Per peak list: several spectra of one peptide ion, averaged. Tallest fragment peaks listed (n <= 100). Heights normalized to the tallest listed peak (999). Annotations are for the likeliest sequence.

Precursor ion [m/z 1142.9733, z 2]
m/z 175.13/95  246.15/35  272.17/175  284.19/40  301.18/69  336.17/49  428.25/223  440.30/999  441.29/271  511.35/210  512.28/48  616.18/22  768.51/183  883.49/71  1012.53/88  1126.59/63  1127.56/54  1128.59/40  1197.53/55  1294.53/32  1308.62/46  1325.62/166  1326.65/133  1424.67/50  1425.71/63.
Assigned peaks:
440.30 → y4
441.29 → y4 iso1
428.25 → b3
511.35 → y5
768.51 → y7
272.17 → a2
1325.62 → y12-H3PO4
1326.65 → y12-H3PO4 iso1
175.13 → y1
1012.53 → y9
883.49 → y8
1424.67 → y13-H3PO4
512.28 → y5 iso1
246.15 → y2
1294.53 → y11
Top hit: IWQYGDVES[+79.9663]DEDEQAPPAR
Confidence in the match: 0.95
Not ruled out: IWQY[+79.9663]GDVESDEDEQAPPAR (confidence 0.05)
The fragments leave the site open.
PTMs: phosphorylation on S9
Elemental formula: C95H138N25O39P
Calculated monoisotopic mass: 2283.9321 Da
Explained intensity: 85%
Bond coverage: 9 of 18
Stretches of unproven order: I1-Q3, Y4-E8, S9-D10, E13-Q14

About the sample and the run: Origin (species): Zea mays. Ions fragmented via HCD. Fragments were measured at unit resolution, so match them within 0.5 m/z.